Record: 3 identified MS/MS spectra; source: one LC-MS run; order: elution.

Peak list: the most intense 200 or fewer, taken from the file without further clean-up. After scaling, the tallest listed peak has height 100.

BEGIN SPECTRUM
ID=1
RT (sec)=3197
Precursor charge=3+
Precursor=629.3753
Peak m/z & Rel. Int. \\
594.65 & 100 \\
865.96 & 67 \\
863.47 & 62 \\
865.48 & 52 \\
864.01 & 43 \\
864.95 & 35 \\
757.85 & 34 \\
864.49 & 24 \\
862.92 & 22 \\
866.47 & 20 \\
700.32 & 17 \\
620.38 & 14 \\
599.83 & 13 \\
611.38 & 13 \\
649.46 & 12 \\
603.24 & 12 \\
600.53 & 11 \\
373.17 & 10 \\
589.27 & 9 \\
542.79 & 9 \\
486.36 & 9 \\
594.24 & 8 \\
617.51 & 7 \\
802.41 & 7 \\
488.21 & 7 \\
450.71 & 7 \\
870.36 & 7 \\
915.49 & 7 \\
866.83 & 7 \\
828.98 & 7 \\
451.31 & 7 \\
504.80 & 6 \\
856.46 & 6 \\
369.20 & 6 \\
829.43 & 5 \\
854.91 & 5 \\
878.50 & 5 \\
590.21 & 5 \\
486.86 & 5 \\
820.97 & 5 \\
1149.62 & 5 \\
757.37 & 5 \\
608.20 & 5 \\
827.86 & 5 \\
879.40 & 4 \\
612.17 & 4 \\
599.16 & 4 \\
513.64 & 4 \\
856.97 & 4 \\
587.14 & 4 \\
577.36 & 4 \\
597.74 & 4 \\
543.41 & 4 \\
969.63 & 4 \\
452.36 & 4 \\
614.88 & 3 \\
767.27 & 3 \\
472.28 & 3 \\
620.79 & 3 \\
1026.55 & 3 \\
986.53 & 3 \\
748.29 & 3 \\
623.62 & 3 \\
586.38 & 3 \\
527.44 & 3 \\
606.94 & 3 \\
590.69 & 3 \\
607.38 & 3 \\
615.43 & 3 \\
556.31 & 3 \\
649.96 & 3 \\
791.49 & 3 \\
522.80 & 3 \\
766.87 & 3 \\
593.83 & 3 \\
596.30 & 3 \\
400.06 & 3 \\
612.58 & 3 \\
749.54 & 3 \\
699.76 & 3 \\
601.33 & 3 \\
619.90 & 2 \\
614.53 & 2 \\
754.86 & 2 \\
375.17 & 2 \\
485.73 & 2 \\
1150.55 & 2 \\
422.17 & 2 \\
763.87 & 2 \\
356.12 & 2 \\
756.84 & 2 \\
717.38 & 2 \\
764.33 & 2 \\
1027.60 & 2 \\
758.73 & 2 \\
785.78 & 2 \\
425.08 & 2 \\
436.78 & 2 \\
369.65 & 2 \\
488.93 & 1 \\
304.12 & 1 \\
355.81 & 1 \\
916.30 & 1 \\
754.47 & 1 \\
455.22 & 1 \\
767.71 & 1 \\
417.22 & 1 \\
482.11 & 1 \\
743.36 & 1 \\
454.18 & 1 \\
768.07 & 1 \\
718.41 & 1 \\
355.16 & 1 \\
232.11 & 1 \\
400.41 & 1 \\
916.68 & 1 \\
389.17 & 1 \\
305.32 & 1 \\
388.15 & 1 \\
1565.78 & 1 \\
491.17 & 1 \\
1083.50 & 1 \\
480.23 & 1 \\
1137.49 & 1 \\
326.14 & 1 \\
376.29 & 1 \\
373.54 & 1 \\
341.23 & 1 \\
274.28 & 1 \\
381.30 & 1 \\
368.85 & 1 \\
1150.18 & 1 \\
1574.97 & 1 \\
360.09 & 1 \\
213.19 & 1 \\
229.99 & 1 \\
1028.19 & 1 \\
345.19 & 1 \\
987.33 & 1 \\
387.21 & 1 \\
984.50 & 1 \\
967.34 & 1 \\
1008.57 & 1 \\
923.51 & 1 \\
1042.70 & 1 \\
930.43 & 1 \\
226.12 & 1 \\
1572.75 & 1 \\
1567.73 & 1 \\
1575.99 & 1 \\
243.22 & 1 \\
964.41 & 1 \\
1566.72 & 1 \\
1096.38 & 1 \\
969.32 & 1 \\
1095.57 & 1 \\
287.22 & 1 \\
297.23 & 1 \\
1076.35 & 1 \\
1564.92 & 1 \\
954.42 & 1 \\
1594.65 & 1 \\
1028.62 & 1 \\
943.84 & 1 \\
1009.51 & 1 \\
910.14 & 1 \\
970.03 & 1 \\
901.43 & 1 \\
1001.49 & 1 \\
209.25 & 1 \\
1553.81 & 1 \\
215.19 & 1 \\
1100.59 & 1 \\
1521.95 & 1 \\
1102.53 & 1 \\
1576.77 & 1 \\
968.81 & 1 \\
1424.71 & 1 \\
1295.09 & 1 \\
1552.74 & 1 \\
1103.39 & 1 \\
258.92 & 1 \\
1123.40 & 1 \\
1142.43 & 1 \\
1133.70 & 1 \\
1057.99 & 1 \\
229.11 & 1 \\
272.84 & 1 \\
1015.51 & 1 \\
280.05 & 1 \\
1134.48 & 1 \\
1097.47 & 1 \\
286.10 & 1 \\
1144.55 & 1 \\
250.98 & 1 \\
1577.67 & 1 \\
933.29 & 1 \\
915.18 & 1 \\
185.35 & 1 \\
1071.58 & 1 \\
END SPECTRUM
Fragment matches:
mz,ion
488.21,y4
589.27,y5 +T
802.41,y7 +NV
915.49,y8 +L
986.53,y9 +A
1149.62,y10 +Y
486.36,b3(2+) +[TMTpro]-K[TMTpro]YA
542.79,b4(2+) +L
599.83,b5(2+) +N
649.46,b6(2+) +V
700.32,b7(2+) +T
820.97,b9(2+) +QN
856.46,b10(2+) +A
916.30,y8 isotope
987.33,y9 isotope
Matches:
1. [TMTpro]-K[TMTpro]YALNVTQNAR: 90%
Calculated mass: 1885.1031 Da | Error: +0.5 ppm | Cleavages seen: 9 of 10

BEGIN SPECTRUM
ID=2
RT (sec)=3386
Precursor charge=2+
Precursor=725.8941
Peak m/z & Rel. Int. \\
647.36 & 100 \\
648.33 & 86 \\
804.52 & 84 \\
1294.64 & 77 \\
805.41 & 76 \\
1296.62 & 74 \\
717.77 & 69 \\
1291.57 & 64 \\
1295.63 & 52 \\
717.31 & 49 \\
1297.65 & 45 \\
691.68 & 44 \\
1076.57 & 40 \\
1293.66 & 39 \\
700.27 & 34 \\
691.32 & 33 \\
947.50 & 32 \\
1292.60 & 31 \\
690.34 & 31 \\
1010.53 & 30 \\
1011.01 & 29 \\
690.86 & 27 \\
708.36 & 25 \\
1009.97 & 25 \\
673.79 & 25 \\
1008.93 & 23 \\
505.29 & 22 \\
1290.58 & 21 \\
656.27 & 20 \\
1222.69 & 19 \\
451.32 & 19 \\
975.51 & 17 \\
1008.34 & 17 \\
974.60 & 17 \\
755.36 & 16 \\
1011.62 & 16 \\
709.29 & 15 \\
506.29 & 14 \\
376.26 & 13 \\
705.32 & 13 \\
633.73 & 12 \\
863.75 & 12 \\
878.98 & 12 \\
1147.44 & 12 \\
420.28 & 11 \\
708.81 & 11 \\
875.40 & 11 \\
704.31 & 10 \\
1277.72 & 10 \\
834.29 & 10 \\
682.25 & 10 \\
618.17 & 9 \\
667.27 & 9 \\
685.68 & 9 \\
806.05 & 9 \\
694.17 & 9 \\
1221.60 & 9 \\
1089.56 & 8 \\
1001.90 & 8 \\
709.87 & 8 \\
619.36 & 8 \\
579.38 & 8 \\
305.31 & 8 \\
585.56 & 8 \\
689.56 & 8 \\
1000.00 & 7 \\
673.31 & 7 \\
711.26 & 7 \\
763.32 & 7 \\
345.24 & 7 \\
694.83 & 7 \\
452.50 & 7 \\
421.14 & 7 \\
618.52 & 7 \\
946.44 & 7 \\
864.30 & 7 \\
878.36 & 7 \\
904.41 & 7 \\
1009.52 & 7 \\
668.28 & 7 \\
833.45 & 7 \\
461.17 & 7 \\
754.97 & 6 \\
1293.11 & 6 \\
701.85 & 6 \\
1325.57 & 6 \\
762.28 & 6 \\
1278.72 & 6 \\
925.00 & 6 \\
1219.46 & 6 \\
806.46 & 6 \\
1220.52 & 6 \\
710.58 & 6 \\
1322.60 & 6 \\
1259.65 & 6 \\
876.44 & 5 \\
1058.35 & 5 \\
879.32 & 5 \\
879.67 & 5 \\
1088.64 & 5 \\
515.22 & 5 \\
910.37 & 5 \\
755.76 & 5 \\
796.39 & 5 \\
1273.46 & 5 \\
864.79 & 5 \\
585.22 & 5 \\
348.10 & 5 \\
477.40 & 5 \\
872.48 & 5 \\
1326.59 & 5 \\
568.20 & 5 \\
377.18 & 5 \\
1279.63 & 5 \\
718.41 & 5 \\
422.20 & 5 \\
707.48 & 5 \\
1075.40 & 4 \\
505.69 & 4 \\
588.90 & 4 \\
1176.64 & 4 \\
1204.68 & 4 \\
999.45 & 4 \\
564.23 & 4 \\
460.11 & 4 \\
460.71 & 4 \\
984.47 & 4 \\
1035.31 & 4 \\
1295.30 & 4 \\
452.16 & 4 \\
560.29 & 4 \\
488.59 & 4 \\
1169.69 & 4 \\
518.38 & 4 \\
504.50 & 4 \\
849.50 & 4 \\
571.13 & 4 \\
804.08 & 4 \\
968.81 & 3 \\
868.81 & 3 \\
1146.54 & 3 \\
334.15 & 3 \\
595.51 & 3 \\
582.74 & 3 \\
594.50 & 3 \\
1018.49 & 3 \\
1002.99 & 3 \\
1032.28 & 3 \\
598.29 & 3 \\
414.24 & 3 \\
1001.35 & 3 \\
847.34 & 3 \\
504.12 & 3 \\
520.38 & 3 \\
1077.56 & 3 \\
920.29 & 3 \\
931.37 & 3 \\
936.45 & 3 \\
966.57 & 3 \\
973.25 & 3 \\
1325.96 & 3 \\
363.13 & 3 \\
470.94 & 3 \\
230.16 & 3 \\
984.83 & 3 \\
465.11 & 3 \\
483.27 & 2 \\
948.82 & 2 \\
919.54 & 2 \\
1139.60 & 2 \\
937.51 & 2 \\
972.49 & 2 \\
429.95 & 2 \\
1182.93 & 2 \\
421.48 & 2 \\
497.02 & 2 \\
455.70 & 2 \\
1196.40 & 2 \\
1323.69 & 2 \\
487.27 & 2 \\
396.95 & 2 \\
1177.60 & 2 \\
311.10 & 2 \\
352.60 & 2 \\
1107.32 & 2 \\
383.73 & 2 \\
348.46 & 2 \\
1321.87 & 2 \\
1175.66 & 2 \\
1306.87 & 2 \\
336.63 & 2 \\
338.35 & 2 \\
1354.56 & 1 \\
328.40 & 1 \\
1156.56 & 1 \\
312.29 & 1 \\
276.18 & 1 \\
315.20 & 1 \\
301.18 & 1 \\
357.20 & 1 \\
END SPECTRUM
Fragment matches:
mz,ion
276.18,y2 +TR
363.13,y3 +S
647.36,y6 +AVN
762.28,y7 +D
833.45,y8 +A
376.26,b1 +[TMTpro]-A
505.29,b2 +E
618.17,b3 +L
689.56,b4 +A
804.52,b5 +D
875.40,b6 +A
974.60,b7 +V
1088.64,b8 +N
1175.66,b9 +S
1259.65,b10-17
717.31,p-18(2+)
717.77,p-17(2+)
377.18,b1 isotope
876.44,b6 isotope
Matches:
1. [TMTpro]-AELADAVNSTR: 90%
Calculated mass: 1449.7748 Da | Error: -0.8 ppm | Cleavages seen: 9 of 10

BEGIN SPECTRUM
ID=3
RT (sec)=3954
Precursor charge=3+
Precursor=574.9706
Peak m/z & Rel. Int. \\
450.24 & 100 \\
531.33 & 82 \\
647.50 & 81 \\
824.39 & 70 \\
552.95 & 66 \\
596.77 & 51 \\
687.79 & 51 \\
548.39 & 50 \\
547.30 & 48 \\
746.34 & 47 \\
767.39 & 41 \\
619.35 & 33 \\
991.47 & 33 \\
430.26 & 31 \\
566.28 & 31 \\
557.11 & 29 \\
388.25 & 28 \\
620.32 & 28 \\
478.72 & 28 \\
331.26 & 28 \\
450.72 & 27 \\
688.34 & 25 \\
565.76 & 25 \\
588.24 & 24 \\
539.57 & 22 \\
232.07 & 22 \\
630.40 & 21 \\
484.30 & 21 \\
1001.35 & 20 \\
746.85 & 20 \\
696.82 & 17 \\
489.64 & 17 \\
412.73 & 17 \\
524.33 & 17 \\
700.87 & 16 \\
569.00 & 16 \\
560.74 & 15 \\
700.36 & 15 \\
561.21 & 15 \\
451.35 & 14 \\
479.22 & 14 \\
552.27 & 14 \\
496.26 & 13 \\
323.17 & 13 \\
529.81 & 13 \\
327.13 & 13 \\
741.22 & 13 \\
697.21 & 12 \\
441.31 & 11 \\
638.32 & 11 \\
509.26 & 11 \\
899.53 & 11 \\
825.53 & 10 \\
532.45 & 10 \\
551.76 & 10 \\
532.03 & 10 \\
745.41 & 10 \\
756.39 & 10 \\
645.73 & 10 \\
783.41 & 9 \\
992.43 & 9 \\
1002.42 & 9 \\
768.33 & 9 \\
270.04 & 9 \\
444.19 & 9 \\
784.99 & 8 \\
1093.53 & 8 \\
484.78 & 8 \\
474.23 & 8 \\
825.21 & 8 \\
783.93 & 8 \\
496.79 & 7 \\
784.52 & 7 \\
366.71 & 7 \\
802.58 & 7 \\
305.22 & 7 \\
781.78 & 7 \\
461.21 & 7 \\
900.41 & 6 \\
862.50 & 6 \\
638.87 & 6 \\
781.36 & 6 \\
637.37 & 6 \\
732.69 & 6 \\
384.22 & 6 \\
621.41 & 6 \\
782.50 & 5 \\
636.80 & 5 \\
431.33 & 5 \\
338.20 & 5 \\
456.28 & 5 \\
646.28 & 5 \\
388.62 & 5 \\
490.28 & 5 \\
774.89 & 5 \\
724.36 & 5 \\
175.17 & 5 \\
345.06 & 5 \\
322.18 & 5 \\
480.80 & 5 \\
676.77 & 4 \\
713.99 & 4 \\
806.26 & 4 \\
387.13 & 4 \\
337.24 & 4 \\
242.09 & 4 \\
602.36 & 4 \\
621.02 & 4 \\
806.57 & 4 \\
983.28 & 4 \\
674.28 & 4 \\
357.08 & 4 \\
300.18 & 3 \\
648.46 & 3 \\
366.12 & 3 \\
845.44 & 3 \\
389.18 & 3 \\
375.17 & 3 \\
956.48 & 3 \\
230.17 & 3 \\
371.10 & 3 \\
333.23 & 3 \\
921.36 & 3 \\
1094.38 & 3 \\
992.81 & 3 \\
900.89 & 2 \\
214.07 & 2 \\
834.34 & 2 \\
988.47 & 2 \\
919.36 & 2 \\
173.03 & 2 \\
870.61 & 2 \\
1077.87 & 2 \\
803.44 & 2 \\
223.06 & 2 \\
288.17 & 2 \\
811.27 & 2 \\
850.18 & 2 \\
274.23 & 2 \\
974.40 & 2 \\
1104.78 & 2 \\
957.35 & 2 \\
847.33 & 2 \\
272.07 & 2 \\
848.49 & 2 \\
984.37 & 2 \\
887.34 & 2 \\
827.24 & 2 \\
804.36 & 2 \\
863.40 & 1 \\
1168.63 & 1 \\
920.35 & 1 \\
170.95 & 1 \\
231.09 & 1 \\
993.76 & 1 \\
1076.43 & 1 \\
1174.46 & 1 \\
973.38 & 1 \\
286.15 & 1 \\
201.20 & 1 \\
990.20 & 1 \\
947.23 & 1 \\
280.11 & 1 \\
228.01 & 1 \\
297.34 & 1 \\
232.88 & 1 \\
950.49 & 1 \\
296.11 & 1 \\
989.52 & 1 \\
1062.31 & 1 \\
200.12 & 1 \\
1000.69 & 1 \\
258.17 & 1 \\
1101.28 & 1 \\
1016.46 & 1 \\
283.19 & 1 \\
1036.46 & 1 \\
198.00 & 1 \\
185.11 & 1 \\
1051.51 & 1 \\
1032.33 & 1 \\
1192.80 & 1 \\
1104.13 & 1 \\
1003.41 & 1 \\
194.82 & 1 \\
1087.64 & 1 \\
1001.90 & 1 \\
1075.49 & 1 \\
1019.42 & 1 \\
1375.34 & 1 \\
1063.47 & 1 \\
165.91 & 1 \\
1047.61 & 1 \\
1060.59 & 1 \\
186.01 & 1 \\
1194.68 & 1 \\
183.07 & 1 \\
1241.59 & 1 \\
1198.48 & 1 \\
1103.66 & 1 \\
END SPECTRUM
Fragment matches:
mz,ion
175.17,y1 +R
232.07,y2 +G
331.26,y3 +V
430.26,y4 +V
531.33,y5 +T
630.40,y6 +V
745.41,y7 +D
802.58,y8 +G
899.53,y9 +P
450.24,y9(2+)
956.48,y10 +G
478.72,y10(2+)
552.27,y11(2+) +F
645.73,y13(2+) +AD
767.39,b4
824.39,b5 +G
489.64,b7(2+) +PG
1093.53,b8 +D
547.30,b8(2+)
596.77,b9(2+) +V
647.50,b10(2+) +T
696.82,b11(2+) +V
746.34,b12(2+) +V
774.89,b13(2+) +G
441.31,y9-18(2+)
602.36,b3-18
638.32,b10-18(2+)
687.79,b11-18(2+)
569.00,p-18(3+)
431.33,y4 isotope
768.33,b4 isotope
803.44,y8 isotope
825.21,b5 isotope
900.41,y9 isotope
957.35,y10 isotope
1094.38,b8 isotope
Matches:
1. [TMTpro]-EADFGPGDVTVVGR: 99%
Calculated mass: 1721.8909 Da | Error: -0.5 ppm | Cleavages seen: 12 of 13

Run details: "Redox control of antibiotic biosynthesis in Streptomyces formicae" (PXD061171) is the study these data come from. The biological material was derived from Streptomyces formicae. Sample conditions: material: whole-cell biomass; medium: SFM agar; time: 5 days growth. The protein sample was treated with trypsin for digestion. For these measurements the instrument was Orbitrap Eclipse and fragmentation was done by CID. Fragment masses are of low resolution, good to about 0.5 m/z.